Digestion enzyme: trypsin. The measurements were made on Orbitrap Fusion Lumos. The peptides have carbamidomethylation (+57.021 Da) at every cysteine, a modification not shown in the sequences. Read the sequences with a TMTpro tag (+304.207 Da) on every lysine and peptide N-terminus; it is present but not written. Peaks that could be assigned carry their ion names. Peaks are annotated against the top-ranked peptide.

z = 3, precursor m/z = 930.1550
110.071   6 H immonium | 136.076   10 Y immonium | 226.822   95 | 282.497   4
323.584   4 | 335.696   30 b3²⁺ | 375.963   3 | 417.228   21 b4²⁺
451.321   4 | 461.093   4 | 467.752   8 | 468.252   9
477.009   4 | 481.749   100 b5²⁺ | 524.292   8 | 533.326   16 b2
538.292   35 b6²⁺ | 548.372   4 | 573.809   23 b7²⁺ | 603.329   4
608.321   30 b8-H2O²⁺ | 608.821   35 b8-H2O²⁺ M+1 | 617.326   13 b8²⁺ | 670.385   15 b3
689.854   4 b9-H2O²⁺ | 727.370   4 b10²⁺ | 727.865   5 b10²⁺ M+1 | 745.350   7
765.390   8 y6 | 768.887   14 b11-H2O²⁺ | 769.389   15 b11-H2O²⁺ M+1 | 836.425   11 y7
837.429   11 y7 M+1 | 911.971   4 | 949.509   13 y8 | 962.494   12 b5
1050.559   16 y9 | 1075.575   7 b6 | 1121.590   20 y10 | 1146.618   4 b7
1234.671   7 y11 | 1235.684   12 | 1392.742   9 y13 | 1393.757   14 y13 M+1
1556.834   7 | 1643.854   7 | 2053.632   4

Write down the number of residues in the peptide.
Peptide length = 22 residues.

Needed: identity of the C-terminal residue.
R (arginine).

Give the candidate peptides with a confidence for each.
- VEHYEIASYGTLATLAEQLGYR [confident]